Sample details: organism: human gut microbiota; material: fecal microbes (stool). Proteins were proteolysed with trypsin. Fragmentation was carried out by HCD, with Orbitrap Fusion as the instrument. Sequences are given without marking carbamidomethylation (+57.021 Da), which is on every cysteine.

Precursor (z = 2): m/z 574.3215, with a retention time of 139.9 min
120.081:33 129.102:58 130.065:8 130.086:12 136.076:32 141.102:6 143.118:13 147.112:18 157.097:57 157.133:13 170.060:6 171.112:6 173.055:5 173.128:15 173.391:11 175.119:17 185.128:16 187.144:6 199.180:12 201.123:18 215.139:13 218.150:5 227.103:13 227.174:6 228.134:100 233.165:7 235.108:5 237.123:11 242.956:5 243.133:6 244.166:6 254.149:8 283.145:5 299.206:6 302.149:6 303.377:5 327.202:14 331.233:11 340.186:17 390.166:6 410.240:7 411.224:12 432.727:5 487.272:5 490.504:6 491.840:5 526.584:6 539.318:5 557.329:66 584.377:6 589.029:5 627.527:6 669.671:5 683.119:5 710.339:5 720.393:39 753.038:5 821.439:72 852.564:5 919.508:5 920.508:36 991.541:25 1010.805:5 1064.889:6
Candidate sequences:
1. [Carbamyl]-LAVTYPEIAK [0.90]
Chemical formula: C53H86N12O16; Calculated monoisotopic mass: 1146.6285 Da; Precursor mass error: -0.0 ppm; Share of listed intensity explained: 73%; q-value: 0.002; Measured neutral mass: 1146.628 Da
Peak labels: 129.102: a1, 130.086: y1-NH3, 136.076: imm Y, 143.118: internal AV-CO, 147.112: y1, 157.097: b1, 157.133: internal IA-CO, 171.112: internal AV, 185.128: internal IA, 201.123: y2-NH3, 215.139: internal EI-CO, 218.150: y2, 227.103: internal PE, 228.134: b2, 243.133: internal EI, 299.206: a3, 327.202: b3, 331.233: y3, 340.186: internal PEI, 390.166: internal YPE, 410.240: b4-H2O, 411.224: y7²⁺, 487.272: y9-H2O²⁺, 539.318: y5-H2O, 557.329: y5, 720.393: y6, 821.439: y7, 920.508: y8, 991.541: y9